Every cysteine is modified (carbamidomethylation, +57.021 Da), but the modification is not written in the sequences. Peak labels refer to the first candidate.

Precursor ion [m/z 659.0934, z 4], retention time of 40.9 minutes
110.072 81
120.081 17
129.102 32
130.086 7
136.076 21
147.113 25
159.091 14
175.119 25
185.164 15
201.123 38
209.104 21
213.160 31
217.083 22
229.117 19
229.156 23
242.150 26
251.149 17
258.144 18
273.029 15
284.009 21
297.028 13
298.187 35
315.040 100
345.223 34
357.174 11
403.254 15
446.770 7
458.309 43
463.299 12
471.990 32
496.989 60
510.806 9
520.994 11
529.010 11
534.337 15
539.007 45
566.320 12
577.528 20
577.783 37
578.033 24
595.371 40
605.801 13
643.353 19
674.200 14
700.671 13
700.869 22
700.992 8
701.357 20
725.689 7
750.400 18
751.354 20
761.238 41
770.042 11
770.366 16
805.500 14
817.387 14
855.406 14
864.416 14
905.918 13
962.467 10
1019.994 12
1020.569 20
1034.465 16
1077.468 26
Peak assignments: {"110.072": "H immonium", "458.309": "y4", "595.371": "y5", "298.187": "y5(2+)", "345.223": "y3", "175.119": "y1", "700.869": "y13(2+)", "643.353": "y12(2+)", "750.400": "y14(2+)", "403.254": "y7(2+)", "805.500": "y7", "905.918": "b18-H2O(2+)", "1019.994": "b20(2+)", "566.320": "y11-NH3(2+)", "510.806": "y10(2+)", "446.770": "y8(2+)"}
Call: (+42.01)-VLIHAGGCANVVDHQGASPLHLAVR
Certainty: 90%
Calculated monoisotopic mass: 2632.3656 Da; Precursor mass error: -8.0 ppm; Matched intensity: 28%; Taxon: Homo sapiens

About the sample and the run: Biological source: Homo sapiens. Protein digestion was performed with trypsin. Fragment ions were generated by HCD.